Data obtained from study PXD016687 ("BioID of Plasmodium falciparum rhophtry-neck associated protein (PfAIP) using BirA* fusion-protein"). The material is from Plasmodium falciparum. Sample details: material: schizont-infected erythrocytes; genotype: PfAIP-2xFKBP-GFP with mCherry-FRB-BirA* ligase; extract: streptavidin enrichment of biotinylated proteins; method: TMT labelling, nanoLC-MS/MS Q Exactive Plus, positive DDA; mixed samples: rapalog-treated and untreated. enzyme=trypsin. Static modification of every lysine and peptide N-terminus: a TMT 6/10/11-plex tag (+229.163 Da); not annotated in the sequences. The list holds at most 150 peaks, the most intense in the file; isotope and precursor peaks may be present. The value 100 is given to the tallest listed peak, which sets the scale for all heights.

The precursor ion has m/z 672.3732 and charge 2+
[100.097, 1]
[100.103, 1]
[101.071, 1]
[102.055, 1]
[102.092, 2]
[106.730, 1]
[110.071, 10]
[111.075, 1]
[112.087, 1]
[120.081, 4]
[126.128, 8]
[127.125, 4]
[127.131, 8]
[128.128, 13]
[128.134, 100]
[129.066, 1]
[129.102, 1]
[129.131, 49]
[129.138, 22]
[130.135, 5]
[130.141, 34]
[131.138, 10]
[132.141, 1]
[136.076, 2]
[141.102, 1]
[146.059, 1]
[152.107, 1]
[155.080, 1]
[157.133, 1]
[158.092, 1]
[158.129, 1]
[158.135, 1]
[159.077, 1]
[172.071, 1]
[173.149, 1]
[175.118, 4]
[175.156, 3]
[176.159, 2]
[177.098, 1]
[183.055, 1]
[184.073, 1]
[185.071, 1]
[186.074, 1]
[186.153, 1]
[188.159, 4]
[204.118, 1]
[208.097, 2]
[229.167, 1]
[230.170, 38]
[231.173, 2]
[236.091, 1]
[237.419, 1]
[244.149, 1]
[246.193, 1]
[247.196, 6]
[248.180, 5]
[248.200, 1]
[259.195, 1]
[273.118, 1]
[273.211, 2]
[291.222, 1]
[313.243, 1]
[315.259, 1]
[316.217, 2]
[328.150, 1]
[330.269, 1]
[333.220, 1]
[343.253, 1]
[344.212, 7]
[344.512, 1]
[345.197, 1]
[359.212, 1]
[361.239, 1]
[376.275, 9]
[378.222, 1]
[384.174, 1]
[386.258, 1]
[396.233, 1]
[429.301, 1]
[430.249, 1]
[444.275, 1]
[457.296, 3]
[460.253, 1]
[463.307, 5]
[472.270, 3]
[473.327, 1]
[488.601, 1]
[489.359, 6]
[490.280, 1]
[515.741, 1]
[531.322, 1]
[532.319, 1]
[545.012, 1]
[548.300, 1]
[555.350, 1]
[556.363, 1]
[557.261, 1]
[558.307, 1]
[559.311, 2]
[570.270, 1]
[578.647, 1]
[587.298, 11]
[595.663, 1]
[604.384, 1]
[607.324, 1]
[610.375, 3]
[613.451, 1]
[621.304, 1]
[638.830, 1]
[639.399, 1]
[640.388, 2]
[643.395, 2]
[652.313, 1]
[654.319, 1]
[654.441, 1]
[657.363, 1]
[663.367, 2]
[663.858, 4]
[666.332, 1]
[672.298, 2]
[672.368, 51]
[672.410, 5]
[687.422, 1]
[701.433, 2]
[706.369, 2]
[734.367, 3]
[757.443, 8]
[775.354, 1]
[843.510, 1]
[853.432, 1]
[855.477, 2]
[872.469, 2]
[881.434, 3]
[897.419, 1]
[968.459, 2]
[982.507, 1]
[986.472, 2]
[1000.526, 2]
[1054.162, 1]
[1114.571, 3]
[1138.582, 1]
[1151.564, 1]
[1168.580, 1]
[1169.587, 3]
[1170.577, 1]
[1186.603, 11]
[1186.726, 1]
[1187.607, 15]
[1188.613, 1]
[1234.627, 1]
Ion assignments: y1+ at 376.275; y2+ at 463.307; y3+ at 610.375; y4+ at 757.443; y5+ at 872.469; y6+ at 1000.526; b1+ at 344.212; b2+ at 472.270; b3+ at 587.298; b4+ at 734.367; b5+ at 881.434; b6+ at 968.459; b3-NH3+ at 570.270; a1+ at 316.217; a2+ at 444.275; a4+ at 706.369; precursor-H2O++ at 663.367; precursor-NH3++ at 663.858; precursor++ at 672.368; Q immonium at 101.071; F immonium at 120.081; intact tag at 230.170; reporter ion at 126.128; reporter ion at 127.125; reporter ion at 127.131; reporter ion at 128.128; reporter ion at 128.134; reporter ion at 129.131; reporter ion at 129.138; reporter ion at 130.135; reporter ion at 130.141; reporter ion at 131.138; reporter ion M+1 at 132.141; intact tag M+1 at 231.173
Proposed peptide: NQDFFSK
Chance of being right: 99%
Runners-up: none
Error: +2.3 ppm; Specificity: one end was not made by the enzyme